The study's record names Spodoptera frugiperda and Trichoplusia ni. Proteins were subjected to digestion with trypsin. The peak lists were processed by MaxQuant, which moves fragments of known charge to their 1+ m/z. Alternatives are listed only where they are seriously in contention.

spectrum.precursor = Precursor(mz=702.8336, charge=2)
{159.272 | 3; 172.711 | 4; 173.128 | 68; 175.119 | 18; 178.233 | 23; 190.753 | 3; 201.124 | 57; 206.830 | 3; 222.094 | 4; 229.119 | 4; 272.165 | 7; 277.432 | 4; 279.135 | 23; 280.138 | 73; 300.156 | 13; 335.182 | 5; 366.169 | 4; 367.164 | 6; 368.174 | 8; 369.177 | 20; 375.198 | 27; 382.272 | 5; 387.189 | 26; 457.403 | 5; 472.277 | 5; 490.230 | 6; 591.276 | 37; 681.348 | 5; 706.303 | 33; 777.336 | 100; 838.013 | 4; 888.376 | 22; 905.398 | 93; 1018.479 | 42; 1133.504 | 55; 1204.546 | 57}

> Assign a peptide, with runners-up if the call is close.
SLADLQADTDAER (near certain)

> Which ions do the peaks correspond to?
173.128 is a(2)+; 175.119 is y(1)+; 201.124 is b(2)+; 229.119 is int DL; 272.165 is b(3)+; 300.156 is int LAD; 369.177 is b(4)-H2O+; 375.198 is y(3)+; 387.189 is b(4)+; 490.230 is y(4)+; 591.276 is y(5)+; 681.348 is b(7)-H2O+; 706.303 is y(6)+; 777.336 is y(7)+; 888.376 is y(8)-NH3+; 905.398 is y(8)+; 1018.479 is y(9)+; 1133.504 is y(10)+; 1204.546 is y(11)+